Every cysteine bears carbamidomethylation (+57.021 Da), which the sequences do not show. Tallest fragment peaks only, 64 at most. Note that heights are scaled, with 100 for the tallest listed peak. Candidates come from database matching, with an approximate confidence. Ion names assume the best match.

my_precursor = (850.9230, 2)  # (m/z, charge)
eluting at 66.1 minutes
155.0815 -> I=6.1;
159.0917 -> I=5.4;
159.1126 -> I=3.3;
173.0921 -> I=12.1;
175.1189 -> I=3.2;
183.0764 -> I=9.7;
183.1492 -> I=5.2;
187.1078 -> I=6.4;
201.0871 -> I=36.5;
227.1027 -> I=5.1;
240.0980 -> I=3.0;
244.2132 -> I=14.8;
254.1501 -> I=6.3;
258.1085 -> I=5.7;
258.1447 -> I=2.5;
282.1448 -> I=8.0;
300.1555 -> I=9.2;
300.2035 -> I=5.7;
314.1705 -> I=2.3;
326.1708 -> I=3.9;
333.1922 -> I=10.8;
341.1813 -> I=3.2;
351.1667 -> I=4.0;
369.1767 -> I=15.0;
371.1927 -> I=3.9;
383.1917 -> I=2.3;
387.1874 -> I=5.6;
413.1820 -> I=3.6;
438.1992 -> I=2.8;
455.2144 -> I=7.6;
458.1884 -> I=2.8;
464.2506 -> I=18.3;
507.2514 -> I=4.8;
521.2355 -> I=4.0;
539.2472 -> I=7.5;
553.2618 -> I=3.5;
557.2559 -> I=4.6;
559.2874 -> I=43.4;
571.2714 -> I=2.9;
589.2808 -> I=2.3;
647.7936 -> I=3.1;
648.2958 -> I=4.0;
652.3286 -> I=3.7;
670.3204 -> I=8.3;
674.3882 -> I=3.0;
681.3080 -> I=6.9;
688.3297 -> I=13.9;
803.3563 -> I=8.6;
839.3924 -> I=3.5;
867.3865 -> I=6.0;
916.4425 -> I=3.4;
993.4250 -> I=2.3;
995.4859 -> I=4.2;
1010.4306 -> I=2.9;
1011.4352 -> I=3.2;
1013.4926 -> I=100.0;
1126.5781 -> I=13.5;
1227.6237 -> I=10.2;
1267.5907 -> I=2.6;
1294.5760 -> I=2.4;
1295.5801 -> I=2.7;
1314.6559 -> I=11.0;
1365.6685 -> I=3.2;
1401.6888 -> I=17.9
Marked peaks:
* 159.0917 = immonium W
* 159.1126 = int. VS-CO
* 173.0921 = a2
* 183.0764 = b2-H2O
* 187.1078 = int. VS
* 201.0871 = b2
* 227.1027 = int. EP
* 258.1447 = int. AVS
* 282.1448 = b3-H2O
* 300.1555 = b3
* 326.1708 = int. PLD
* 333.1922 = y2
* 369.1767 = b4-H2O
* 387.1874 = b4
* 413.1820 = int. PEW
* 455.2144 = int. PLDE
* 507.2514 = y8++
* 557.2559 = b6-H2O
* 559.2874 = y4
* 670.3204 = y5-H2O
* 681.3080 = int. PLDEPE
* 688.3297 = y5
* 803.3563 = y6
* 916.4425 = y7
* 1013.4926 = y8
* 1126.5781 = y9
* 1227.6237 = y10
* 1314.6559 = y11
* 1401.6888 = y12
Top hit: EAVSSTLPLDEPEWK [99%]
Mods: none | Molecular formula: C76H117N17O27 | Precursor error: +0.6 ppm | Explained intensity: 71% | Cleavages seen: 11 of 14 | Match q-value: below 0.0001 | Taxon: Entamoeba histolytica | Order not shown by the fragments: E1-A2, P12-E13, W14-K15

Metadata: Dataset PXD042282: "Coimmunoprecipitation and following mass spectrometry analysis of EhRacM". The origin of the sample is Entamoeba histolytica HM-1:IMSS. Recorded for this sample: strain: HM-1:IMSS; material: trophozoites; genotype: empty vector (pEhEx-HA mock); treatment: DSP crosslinking; medium: BIS medium; extract: anti-HA co-immunoprecipitation eluate. Enzyme: trypsin. Mass spectrometer used: Orbitrap Fusion Lumos.